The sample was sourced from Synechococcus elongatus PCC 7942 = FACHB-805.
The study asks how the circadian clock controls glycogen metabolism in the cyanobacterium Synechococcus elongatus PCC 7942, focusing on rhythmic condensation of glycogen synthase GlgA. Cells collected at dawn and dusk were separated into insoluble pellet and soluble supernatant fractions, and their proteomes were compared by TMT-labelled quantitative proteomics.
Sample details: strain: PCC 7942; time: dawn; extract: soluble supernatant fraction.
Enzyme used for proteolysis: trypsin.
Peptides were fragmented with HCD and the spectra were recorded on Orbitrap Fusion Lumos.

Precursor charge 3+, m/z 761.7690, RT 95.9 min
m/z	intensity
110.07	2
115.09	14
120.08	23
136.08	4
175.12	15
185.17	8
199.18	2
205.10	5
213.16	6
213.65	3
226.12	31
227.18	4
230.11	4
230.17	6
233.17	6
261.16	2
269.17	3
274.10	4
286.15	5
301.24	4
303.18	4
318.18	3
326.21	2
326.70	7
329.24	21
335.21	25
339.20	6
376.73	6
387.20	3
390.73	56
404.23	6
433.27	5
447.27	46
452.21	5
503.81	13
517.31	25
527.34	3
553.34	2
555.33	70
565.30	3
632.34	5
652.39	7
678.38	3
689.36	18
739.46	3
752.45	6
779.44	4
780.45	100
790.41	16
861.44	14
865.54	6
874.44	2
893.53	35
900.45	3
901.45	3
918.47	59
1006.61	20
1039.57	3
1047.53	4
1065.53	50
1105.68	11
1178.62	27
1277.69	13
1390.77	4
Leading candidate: [TMT6plex]-VPEPQILVIFGATGDLTQR (0.99)
Organism: Synechococcus elongatus; Precursor neutral mass: 2282.285 Da; Order taken from the database: P2-E3
Labelled peaks: 120.08 (imm F) | 175.12 (y1) | 185.17 (int. LV-CO) | 199.18 (int. IL-CO) | 205.10 (int. FG) | 213.16 (int. LV) | 226.12 (int. PQ) | 227.18 (int. IL) | 230.11 (int. TQ) | 230.17 (whole tag) | 233.17 (int. IF-CO) | 261.16 (int. IF) | 274.10 (int. TGD) | 286.15 (y2-NH3) | 301.24 (a1) | 303.18 (y2) | 318.18 (int. IFG) | 329.24 (b1) | 339.20 (int. PQI) | 387.20 (y3-NH3) | 404.23 (y3) | 452.21 (int. PEPQ) | 517.31 (y4) | 527.34 (a3) | 555.33 (b3) | 565.30 (int. PEPQI) | 632.34 (y5) | 652.39 (b4) | 678.38 (int. PEPQIL) | 689.36 (y6) | 752.45 (a5) | 780.45 (b5) | 790.41 (y7) | 861.44 (y8) | 865.54 (a6) | 893.53 (b6) | 900.45 (y9-H2O) | 901.45 (y9-NH3) | 918.47 (y9) | 1006.61 (b7) | 1047.53 (y10-H2O) | 1065.53 (y10) | 1105.68 (b8) | 1178.62 (y11) | 1277.69 (y12) | 1390.77 (y13)